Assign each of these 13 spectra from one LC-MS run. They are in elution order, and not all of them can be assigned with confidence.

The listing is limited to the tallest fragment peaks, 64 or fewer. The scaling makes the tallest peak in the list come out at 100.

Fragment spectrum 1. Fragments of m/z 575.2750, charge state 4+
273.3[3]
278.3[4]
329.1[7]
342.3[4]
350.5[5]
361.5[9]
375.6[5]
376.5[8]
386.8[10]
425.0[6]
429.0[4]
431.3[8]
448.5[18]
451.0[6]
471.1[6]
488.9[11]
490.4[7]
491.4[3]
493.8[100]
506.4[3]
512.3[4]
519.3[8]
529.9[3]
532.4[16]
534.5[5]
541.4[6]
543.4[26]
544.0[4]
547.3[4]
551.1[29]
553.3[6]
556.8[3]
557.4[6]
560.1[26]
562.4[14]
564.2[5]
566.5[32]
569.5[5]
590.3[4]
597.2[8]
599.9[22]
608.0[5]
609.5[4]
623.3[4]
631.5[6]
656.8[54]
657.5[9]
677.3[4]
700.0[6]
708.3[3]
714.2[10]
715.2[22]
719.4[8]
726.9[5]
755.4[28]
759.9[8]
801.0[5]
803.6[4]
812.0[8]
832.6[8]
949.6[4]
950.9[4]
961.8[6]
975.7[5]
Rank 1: (tmt)-QREEQAEPDGTEVADK(tmt), carrying a calcium ion in place of two protons (+37.947 Da) at an undetermined site 40%; or other 60%
Neutral mass: 2297.071 Da
Annotated peaks:
b4^2 386.8
y7^2 493.8
b7^2 or y8^2 551.1
y3 562.4
b9^2 656.8

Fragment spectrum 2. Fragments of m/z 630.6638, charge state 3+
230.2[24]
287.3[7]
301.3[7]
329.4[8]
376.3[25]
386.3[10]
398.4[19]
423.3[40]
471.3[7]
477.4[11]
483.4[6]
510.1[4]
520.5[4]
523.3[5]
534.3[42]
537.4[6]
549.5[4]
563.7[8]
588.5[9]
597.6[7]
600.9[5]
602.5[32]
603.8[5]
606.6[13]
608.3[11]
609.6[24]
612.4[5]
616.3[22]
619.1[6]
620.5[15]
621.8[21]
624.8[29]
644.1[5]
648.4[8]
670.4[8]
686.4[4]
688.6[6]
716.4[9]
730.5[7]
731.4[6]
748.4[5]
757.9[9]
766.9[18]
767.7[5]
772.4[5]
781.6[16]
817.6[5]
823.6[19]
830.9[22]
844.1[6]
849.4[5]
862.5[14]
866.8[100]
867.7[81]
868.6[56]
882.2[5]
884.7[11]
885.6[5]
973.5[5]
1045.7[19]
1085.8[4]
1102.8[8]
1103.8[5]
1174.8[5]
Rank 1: unidentified
Neutral mass: 1888.970 Da

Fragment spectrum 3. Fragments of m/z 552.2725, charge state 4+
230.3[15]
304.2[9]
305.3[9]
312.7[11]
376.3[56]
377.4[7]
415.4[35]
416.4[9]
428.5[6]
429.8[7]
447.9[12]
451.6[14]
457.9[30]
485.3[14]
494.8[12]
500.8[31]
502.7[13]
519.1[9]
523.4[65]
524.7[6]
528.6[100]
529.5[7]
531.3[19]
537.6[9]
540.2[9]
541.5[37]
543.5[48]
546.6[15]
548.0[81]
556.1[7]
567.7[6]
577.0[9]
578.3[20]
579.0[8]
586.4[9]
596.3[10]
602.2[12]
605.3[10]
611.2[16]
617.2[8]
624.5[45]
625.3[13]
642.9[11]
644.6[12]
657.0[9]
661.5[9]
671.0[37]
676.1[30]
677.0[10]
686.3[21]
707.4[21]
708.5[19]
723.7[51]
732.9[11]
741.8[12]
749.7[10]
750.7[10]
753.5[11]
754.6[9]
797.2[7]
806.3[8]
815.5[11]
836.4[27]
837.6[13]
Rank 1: (tmt)-NAYEESLEHLETFK(tmt) with a calcium ion in place of two protons (+37.947 Da); the site is not settled 90%
Neutral mass: 2205.061 Da
Annotated peaks:
y3^2 312.7
y1 376.3
b2 415.4
b2 isotope 416.4
y10^3 500.8
b7^2 519.1
y2 523.4
parent-H2O^4 548.0
y3 624.5
y3 isotope 625.3
b9^2 671.0
b4 707.4
y4 753.5
b5 836.4
b5 isotope 837.6

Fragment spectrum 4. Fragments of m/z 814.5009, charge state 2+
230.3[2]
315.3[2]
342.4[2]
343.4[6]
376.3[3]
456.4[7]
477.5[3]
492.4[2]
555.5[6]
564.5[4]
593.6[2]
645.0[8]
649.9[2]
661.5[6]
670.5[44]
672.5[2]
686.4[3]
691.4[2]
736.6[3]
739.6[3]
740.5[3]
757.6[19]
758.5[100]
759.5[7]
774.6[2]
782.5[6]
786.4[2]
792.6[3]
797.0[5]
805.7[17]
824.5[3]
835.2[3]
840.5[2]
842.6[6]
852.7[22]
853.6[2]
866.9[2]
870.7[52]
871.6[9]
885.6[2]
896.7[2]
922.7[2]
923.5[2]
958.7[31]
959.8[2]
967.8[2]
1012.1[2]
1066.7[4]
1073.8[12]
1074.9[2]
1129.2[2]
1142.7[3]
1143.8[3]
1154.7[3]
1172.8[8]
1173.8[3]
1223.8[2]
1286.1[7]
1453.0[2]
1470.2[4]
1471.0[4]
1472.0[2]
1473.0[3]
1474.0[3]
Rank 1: (tmt)-LLVDSLPPSTK(tmt) 99%
PTMs: a TMT 6/10/11-plex tag on the N-terminus and a TMT 6/10/11-plex tag on K11; Share of listed intensity explained: 78%; Neutral mass: 1626.987 Da
Annotated peaks:
a1 315.3
b1 343.4
y1 376.3
b2 456.4
y2 477.5
b3 555.5
y3 564.5
y4 661.5
b4 670.5
b5-H2O 739.6
b5 757.6
y5 758.5
y5 isotope 759.5
parent-H2O^2 805.7
a6 842.6
b6-H2O 852.7
b6 870.7
y6 871.6
y7 958.7
y7 isotope 959.8
b7 967.8
y8 1073.8
y8 isotope 1074.9
y9-H2O 1154.7
y9 1172.8
y9 isotope 1173.8

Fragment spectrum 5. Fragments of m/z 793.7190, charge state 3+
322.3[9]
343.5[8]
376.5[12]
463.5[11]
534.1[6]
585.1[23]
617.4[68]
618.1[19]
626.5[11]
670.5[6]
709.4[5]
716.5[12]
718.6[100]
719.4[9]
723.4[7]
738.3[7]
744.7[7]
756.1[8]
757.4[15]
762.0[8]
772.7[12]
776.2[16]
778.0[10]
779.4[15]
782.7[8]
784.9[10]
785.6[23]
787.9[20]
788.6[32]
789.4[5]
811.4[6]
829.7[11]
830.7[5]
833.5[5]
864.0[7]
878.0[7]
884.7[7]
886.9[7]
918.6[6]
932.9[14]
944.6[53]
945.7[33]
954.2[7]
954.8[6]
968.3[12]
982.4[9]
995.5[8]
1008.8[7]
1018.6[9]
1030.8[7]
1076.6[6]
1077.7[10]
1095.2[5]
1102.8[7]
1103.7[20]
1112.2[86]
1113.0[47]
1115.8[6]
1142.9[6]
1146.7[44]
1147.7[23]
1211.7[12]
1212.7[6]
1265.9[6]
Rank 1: (tmt)-NTATVLDSDGSYFMYSK(tmt) with a sodium ion in place of a proton (+21.982 Da) (unlocalised) 90%
Neutral mass: 2378.135 Da
Annotated peaks:
y1 376.5
y2 463.5
b9^2 585.1
b4 617.4
y3 626.5
y10-H2O^2 709.4
b5 716.5
y10^2 718.6
y4 757.4
y11^2 776.2
parent-H2O^3 787.9
b6 829.7
b6 isotope 830.7
y14^2 932.9
b7 944.6
b7 isotope 945.7
y15^2 968.3
y16^2 1018.6
y8 1211.7
y8 isotope 1212.7

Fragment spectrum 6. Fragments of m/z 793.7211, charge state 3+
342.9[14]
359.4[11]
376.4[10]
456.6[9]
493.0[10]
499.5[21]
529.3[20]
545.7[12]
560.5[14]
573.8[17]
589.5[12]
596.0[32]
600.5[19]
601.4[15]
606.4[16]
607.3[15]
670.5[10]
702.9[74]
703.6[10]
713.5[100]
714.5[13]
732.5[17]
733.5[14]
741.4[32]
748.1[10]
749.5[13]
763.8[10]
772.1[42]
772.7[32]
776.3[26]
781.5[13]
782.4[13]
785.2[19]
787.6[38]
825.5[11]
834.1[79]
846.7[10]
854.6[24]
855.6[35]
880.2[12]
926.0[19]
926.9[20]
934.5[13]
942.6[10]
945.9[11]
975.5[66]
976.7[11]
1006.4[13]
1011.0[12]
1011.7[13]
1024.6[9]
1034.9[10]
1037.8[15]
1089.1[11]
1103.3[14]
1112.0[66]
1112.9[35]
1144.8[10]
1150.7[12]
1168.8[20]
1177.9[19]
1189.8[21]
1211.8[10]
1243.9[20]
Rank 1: (tmt)-EHINLGC(cam)DVDFDIAGPSIR and a sodium ion in place of a proton (+21.982 Da), position not fixed by the fragments 90%
Neutral mass: 2378.141 Da
Annotated peaks:
b1 359.4
y5 529.3
y6 600.5
y11^2 606.4
b10^2 702.9
y7 713.5
y7 isotope 714.5
y14^2 772.7
b11^2 776.3
b12^2 834.1
b14^2 926.0
y17^2 942.6
y9 975.5
y9 isotope 976.7
y18^2 1011.0
b18^2 1103.3
b8-H2O 1150.7
b8 1168.8
y11 1211.8

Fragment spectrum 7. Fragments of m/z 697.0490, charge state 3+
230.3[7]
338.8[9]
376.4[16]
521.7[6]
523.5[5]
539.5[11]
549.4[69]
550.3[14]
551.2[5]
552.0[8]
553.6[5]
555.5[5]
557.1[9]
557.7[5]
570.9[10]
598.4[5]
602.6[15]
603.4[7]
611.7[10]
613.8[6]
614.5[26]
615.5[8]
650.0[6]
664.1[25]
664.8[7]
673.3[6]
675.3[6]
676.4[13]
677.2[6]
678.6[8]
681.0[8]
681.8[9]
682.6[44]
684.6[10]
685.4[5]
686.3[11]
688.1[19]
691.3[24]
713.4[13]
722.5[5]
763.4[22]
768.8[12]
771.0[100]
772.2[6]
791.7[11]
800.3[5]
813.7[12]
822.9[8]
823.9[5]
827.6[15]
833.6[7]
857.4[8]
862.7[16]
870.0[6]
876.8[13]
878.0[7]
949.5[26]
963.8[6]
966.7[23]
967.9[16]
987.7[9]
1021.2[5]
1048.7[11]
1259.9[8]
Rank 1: (tmt)-FRVPTPNVSVVDLTC(cam)R 99%
PTMs: a TMT 6/10/11-plex tag on the N-terminus and carbamidomethylation on C15; Share of listed intensity explained: 47%; Neutral mass: 2088.125 Da
Annotated peaks:
b7^2 521.7
y4 549.4
y4 isotope 550.3
b8^2 570.9
b9^2 or b3-H2O 614.5
b10^2 664.1
y12^2 681.0
parent-H2O^3 691.3
b11^2 713.4
y6 763.4
b12^2 771.0
b13^2 827.6
y7 862.7
y8 949.5
y9 1048.7
y11 1259.9

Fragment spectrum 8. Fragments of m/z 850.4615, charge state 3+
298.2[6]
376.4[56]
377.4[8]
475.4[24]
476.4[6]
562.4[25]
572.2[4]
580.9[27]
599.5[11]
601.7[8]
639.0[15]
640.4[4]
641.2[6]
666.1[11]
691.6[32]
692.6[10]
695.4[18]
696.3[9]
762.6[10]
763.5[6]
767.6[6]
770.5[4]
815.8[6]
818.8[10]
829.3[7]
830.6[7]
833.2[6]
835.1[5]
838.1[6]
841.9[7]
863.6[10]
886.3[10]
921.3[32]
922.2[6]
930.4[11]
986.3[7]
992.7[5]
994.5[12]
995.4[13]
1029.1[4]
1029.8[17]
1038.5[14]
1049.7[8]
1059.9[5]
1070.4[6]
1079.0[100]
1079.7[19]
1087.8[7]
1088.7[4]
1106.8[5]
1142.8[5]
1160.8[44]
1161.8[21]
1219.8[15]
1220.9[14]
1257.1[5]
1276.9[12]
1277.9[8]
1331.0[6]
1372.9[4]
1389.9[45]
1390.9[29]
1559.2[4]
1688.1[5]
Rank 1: (tmt)-VLAEN(deam)EYGIGLPAETAESVK(tmt) 90%
PTMs: a TMT 6/10/11-plex tag on the N-terminus, deamidation on N5 and a TMT 6/10/11-plex tag on K20; Share of listed intensity explained: 76%; Neutral mass: 2548.363 Da
Annotated peaks:
y1 376.4
y1 isotope 377.4
y2 475.4
y2 isotope 476.4
y3 562.4
y9^2 580.9
b10^2 639.0
y11^2 666.1
y4 691.6
y4 isotope 692.6
b11^2 695.4
y5 762.6
y5 isotope 763.5
b14-H2O^2 835.1
y6 863.6
b16-H2O^2 921.3
b16^2 930.4
y7 992.7
b17^2 994.5
b18-H2O^2 1029.1
b18^2 1038.5
b7 1049.7
b19-H2O^2 1079.0
b19^2 1087.8
b8 1106.8
y9-H2O 1142.8
y9 1160.8
y9 isotope 1161.8
b9 1219.8
b9 isotope 1220.9
b10 1276.9
b10 isotope 1277.9
y11 1331.0
b11-NH3 1372.9
b11 1389.9
b11 isotope 1390.9

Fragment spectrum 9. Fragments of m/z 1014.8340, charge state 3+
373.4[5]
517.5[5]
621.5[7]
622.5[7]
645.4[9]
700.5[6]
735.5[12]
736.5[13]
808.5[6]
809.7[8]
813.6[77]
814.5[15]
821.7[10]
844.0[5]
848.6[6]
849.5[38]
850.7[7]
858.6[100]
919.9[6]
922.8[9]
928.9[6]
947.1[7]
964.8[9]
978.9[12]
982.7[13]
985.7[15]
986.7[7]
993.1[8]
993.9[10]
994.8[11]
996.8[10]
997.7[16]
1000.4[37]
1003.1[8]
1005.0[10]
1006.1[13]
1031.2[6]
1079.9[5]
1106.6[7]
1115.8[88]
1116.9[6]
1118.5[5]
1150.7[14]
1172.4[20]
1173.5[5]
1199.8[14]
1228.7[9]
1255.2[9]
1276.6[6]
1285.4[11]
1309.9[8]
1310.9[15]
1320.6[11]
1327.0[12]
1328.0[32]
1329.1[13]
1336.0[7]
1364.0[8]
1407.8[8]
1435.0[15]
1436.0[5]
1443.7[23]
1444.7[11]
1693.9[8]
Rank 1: no confident match
Neutral mass: 3041.480 Da

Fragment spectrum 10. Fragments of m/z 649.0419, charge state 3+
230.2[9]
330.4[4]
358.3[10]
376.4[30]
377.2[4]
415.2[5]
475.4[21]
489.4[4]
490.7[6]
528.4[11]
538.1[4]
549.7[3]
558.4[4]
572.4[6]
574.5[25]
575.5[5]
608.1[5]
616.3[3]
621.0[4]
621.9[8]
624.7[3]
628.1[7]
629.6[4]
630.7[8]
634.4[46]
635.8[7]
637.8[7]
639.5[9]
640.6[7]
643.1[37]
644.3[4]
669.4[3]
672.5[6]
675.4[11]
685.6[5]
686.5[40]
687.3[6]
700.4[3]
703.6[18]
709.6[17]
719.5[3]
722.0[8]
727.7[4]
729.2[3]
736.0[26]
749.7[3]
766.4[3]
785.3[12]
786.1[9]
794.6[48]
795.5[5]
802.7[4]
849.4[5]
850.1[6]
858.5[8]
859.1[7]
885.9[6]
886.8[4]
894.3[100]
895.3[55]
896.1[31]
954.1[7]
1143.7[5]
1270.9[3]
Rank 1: no peptide assigned
Neutral mass: 1944.104 Da

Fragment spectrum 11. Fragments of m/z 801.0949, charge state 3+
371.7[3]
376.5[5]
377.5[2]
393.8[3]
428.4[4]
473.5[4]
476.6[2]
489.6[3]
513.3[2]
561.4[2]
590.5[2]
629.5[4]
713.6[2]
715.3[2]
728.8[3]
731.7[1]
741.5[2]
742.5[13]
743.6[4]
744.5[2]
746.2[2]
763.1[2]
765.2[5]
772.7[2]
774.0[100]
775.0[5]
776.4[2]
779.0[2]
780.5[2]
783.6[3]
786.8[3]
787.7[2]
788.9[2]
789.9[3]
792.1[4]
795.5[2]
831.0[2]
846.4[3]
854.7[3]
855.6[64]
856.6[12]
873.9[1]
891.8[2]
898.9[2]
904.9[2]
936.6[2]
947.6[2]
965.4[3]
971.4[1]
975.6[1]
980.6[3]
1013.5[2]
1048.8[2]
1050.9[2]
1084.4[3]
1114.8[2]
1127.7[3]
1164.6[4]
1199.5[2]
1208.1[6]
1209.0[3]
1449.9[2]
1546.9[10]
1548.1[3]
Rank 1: no confident match
Neutral mass: 2400.263 Da

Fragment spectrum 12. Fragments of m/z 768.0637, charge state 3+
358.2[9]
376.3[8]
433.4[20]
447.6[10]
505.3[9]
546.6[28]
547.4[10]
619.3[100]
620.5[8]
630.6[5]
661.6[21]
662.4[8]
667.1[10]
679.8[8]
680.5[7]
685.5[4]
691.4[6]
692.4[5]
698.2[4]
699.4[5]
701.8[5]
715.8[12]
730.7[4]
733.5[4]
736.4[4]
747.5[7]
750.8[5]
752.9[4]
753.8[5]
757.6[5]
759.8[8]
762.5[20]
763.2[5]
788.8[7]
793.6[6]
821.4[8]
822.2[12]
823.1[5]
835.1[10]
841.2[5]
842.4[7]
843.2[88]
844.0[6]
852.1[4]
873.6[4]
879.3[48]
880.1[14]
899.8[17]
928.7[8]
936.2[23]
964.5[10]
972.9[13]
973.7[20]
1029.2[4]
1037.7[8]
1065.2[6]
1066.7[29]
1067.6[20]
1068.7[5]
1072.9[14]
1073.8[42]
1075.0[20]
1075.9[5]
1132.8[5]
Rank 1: (tmt)-QFWIFDVQNPDDVAK(tmt) with a sodium ion in place of a proton (+21.982 Da); the site is not settled 90%
Neutral mass: 2301.169 Da
Annotated peaks:
b1 or y1-H2O 358.2
y1 376.3
y2 447.6
b2 or y7^2 505.3
y3 546.6
y3 isotope 547.4
y9^2 619.3
y4 661.6
y4 isotope 662.4
b3 691.4
parent-H2O^3 762.5
b11^2 821.4
b12^2 879.3
y13^2 899.8
b13^2 928.7
y14^2 972.9
b6 1066.7
b6 isotope 1067.6

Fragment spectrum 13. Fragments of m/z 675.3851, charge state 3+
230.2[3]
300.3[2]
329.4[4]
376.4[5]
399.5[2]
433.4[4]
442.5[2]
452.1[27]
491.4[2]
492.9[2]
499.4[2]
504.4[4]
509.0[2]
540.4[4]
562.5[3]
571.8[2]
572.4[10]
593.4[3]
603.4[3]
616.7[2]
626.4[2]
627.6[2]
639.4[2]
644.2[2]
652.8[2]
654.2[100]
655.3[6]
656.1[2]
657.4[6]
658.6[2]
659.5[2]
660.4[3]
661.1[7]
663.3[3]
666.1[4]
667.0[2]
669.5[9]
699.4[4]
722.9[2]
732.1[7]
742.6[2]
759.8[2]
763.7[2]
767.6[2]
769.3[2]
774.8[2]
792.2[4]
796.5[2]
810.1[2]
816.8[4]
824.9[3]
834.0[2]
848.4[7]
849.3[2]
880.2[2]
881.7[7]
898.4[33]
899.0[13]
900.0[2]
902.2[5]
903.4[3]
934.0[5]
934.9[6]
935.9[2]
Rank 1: (tmt)-VIGGLPDVVTIM(ox)EGK(tmt) and a sodium ion in place of a proton (+21.982 Da), position not fixed by the fragments 40%; or other 60%
Neutral mass: 2023.133 Da
Annotated peaks:
b1 329.4
y1 376.4
y2 433.4
b2 442.5
b7^2 452.1
y3 562.5
y13^2 792.2

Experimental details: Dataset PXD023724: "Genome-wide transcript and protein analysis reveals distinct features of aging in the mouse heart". Sample origin: Mus musculus. Sample details: strain: Diversity Outbred; material: heart; mixed in run: 10 mice of ages 6, 12 and 18 months, both sexes. Proteolysis was carried out with trypsin. Measured on Orbitrap Fusion (CID). Fragment m/z values are accurate only to about 0.5.